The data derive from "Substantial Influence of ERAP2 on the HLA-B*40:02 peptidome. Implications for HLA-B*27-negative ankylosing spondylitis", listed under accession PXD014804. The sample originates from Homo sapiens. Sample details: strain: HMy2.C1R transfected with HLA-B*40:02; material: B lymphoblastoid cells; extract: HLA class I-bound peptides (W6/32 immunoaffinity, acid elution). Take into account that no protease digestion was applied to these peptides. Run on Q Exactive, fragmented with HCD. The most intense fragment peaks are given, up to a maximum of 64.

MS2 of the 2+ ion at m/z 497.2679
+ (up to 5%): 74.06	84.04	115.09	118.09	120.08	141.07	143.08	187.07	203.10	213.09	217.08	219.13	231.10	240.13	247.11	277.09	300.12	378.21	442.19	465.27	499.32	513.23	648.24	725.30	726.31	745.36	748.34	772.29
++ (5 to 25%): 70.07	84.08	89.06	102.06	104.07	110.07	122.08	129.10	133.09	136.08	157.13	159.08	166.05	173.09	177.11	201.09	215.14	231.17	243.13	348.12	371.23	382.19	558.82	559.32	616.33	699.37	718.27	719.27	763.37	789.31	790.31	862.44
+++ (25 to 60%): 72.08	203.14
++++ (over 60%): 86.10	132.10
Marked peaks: 132.10: y1; 231.17: y2; 378.21: y3; 616.33: b6; 763.37: b7; 382.19: b7^2+; 862.44: b8; 240.13: b2-H2O; 699.37: b7-CH4SO; 745.36: b7-H2O; 465.27: precursor-CH4SO^2+; 141.07: internal TG-H2O; 159.08: internal TG; 203.10: internal TT; 213.09: internal ET-H2O; 231.10: internal ET; 247.11: internal VM(+15.99); 72.08: Imm-V; 74.06: Imm-T; 84.04: Imm-E-H2O; 84.08: Imm-K-NH3; 86.10: Imm-L/I; 102.06: Imm-E
Top candidate: KETTGVM(+15.99)VL (strong)
Chemical formula: C42H76N10O15S | Calculated mass: 992.5212 Da | Precursor error: +0.0 ppm | Matched intensity: 55% | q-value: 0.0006 | From protein: Pseudouridylate synthase RPUSD4, mitochondrial (RPUSD4, Q96CM3) | Order taken from the database: K1-V6